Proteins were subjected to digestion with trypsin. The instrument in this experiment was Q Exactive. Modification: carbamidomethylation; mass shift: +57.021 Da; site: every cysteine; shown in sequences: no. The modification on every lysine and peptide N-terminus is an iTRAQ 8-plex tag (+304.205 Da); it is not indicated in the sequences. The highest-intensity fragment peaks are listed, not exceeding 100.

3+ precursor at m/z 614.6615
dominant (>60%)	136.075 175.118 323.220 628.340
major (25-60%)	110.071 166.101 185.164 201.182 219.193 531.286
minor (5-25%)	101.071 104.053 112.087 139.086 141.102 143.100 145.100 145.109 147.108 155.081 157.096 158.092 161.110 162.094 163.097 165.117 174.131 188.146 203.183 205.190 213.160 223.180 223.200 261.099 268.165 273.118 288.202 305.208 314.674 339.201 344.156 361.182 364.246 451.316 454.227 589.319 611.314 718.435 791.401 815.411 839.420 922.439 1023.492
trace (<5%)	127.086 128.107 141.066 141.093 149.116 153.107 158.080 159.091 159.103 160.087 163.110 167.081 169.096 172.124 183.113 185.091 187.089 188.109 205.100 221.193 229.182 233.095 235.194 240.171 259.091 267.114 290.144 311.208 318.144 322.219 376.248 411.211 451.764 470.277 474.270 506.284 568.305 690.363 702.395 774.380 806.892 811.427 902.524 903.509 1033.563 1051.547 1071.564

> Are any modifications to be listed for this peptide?
No, there is none to report.

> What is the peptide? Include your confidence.
VLSGGTTMYPGIADR
Confidence in the match: 99%

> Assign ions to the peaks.
y1 at 175.12, y2 at 290.14, y3 at 361.18, y4 at 474.27, y5 at 531.29, y6 at 628.34, y6(2+) at 314.67, y7 at 791.40, y8 at 922.44, y9 at 1023.49, b5 at 718.44, y1-17 at 158.09, y2-17 at 273.12, y3-17 at 344.16, y6-17 at 611.31, y7-17 at 774.38, b7-18 at 902.52, b8-18 at 1033.56, internal PGI at 268.17, internal YPG at 318.14, internal PGIA at 339.20, internal PGIAD at 454.23, immonium M at 104.05, immonium R-17 at 112.09, immonium Y at 136.08

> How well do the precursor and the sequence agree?
m/z calculated: 614.6626. Resulting error: -1.8 ppm.

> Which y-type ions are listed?
y1, y2, y3, y4, y5, y6, y7, y8 and y9.

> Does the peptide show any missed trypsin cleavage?
Zero missed sites.

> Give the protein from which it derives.
Actin, cytoplasmic 1 (actb, P83751), residues 298 to 312 (shared; other genes: 2).